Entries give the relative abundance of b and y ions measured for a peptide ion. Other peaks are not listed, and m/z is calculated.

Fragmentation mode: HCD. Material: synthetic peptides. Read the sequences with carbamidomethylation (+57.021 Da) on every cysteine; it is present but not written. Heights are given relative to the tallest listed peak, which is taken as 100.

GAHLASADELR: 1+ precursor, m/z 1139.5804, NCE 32
<pre>
- 417.25|100 y3
- 965.47|45 b10
- 288.20|44 y2
- 852.38|30 b9
- 175.12|16 y1
- 450.25|13 b5
- 723.34|13 b8
- 379.21|12 b4
- 532.27|12 y4
- 266.12|9 b3
- 537.28|8 b6
- 1011.52|7 y9
- 608.32|5 b7
- 761.38|5 y7
- 874.46|5 y8
- 603.31|4 y5
- 690.34|4 y6
- 1082.56|4 y10
</pre>

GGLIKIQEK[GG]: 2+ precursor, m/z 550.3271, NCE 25
<pre>
- 493.31|100 y7(2+)
- 521.82|68 y8(2+)
- 759.44|52 y5
- 261.16|50 y1
- 839.50|35 b8
- 228.13|31 b3
- 710.46|30 b7
- 872.52|27 y6
- 390.20|22 y2
- 341.22|21 b4
- 582.40|20 b6
- 631.34|16 y4
- 518.26|10 y3
- 436.76|9 y6(2+)
- 985.60|5 y7
- 469.31|4 b5
- 115.05|3 b2
</pre>

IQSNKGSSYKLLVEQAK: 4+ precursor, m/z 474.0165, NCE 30
<pre>
- 661.87|100 y12(2+)
- 574.32|94 y5
- 687.40|86 y6
- 800.49|75 y7
- 475.25|65 y4
- 242.15|61 b2
- 589.84|34 y10(2+)
- 551.31|31 y15(3+)
- 147.11|30 y1
- 633.36|24 y11(2+)
- 346.21|22 y3
- 329.18|21 b3
- 218.15|20 y2
- 464.79|19 y8(2+)
- 546.33|10 y9(2+)
- 286.16|8 b5(2+)
- 660.37|8 b12(2+)
- 928.58|8 y8
- 400.75|6 y7(2+)
- 393.56|4 y10(3+)
- 287.66|3 y5(2+)
- 344.21|3 y6(2+)
</pre>

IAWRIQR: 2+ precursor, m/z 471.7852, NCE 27
<pre>
- 175.12|100 y1
- 768.45|98 b6
- 185.13|45 b2
- 371.21|35 b3
- 415.24|33 y6(2+)
- 416.26|32 y3
- 379.72|16 y5(2+)
- 303.18|15 y2
- 527.31|13 b4
- 640.39|9 b5
</pre>